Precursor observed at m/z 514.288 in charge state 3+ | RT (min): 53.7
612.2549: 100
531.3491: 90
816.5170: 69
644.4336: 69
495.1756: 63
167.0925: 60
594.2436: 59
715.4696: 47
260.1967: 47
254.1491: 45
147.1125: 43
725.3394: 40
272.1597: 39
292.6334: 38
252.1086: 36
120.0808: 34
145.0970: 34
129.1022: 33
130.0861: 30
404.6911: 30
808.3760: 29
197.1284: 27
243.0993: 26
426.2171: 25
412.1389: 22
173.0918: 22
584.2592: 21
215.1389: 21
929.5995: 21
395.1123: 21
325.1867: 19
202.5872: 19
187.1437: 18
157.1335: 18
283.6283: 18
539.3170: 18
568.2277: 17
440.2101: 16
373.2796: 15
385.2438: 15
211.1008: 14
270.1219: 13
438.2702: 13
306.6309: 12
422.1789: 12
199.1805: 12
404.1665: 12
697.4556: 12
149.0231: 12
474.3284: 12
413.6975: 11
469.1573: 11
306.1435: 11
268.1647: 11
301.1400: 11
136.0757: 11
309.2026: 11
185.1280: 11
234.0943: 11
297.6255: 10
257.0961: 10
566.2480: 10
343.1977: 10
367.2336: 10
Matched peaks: 612.25 b5 | 531.35 y5 | 816.52 y8 | 644.43 y6 | 495.18 b4-H2O | 167.09 a1 | 594.24 b5-H2O | 715.47 y7 | 260.20 y2 | 254.15 LGT-H2O internal | 147.11 y1 | 725.34 b6 | 272.16 LGT internal | 252.11 b2 | 145.10 TA-CO internal | 129.10 y1-H2O | 130.09 y1-NH3 | 404.69 b7-H2O 2+ | 808.38 b7-H2O | 197.13 LT-H2O internal | 412.14 b3 | 173.09 TA internal | 584.26 a5 | 215.14 LT internal | 929.60 y9 | 187.14 y3 2+ | 157.13 AL-CO internal | 440.21 b8-H2O 2+ | 373.28 y3 | 385.24 VLTA internal | 306.63 b5 2+ | 697.46 y7-H2O | 474.33 y4 | 413.70 b7 2+ | 185.13 AL internal | 297.63 b5-H2O 2+ | 257.10 b4 2+ | 343.20 TALG internal
Putative peptide: [+57.0215]-HGC[+57.0215]TVLTALGTILK [0.55] / H[+57.0215]GC[+57.0215]TVLTALGTILK [0.15]
The fragments leave the site open.

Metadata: Sample details: material: liver. Proteins were cut into peptides with trypsin. MS/MS fragmentation: HCD.